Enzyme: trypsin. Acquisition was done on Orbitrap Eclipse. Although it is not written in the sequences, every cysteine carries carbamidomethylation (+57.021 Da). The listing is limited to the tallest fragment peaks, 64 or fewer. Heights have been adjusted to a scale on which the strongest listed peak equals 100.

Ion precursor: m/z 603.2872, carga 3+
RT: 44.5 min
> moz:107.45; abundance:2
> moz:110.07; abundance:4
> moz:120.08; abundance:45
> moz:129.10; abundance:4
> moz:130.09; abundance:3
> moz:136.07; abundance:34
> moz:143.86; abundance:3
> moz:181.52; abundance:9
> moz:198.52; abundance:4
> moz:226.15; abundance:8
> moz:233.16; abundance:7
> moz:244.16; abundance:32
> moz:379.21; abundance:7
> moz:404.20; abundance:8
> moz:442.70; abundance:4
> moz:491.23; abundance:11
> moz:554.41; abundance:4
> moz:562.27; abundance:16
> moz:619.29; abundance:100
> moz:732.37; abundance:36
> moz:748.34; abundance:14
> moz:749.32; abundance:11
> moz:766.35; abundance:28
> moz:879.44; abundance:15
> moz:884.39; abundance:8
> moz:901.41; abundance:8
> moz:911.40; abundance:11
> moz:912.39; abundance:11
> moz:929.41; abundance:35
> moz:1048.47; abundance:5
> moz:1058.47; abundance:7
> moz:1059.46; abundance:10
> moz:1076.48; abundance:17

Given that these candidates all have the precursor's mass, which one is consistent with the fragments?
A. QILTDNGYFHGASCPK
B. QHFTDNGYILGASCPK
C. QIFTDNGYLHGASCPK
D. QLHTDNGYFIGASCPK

D, sequence QLHTDNGYFIGASCPK. Totals of matched b and y ions: 5 for A, 7 for B, 5 for C and 11 for D.

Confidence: confident
Peak identities:
110.07  Imm-H
120.08  Imm-F
129.10  y1-H2O
130.09  y1-NH3
136.07  Imm-Y
226.15  y2-H2O
244.16  y2
379.21  b3
404.20  y3
491.23  y4
562.27  y5
619.29  y6
732.37  y7
748.34  b7-H2O
749.32  b7-NH3
766.35  b7
879.44  y8
901.41  a8
911.40  b8-H2O
912.39  b8-NH3
929.41  b8
1058.47  b9-H2O
1059.46  b9-NH3
1076.48  b9